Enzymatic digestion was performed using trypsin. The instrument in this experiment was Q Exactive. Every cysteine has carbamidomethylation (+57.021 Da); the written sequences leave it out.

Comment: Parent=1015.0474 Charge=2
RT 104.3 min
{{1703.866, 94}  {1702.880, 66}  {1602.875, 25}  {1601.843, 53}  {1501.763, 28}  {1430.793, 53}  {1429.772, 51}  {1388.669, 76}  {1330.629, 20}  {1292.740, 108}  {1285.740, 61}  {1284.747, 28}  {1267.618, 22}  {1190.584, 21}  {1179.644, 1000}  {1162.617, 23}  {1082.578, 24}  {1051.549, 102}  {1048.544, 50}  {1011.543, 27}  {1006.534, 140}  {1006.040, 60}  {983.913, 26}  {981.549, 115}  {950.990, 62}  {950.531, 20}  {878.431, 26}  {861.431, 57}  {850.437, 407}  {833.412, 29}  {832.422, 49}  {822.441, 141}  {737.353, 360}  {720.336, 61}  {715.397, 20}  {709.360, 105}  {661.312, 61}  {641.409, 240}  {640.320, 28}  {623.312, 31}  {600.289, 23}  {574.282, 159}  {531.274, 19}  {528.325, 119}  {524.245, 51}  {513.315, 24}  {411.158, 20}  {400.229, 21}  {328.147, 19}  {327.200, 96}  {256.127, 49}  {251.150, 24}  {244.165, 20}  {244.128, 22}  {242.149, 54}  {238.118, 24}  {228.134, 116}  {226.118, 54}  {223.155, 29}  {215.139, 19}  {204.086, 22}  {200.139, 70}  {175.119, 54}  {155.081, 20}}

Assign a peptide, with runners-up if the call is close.
1. NLVTGDHIPTPQDLPQRK, 99%

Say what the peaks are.
ion	m/z
y10	1179.644
b8	850.437
b7	737.353
y5	641.409
a8	822.441
parent-NH3^2	1006.534
y4	528.325
b2	228.134
y8	981.549
y11	1292.740
a7	709.360
b3	327.200
b13	1388.669
a2	200.139
y15	1702.880
b7-NH3	720.336
parent-H2O^2	1006.040
int. PQ	226.118
y14	1601.843
y12	1429.772
b10	1048.544
b8-H2O	832.422
b8-NH3	833.412
int. HI-CO	223.155
b14	1501.763
y9	1082.578
int. HI	251.150
y10-NH3	1162.617
b6	600.289
y12^2	715.397
int. TGDH	411.158

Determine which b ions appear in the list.
b2, b3, b6, b7, b8, b10, b13 and b14.

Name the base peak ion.
m/z 1179.644 is assigned as y10, that is, the last 10 residues (PTPQDLPQRK), charge 1+.

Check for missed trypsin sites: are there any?
1, C-terminal to R17.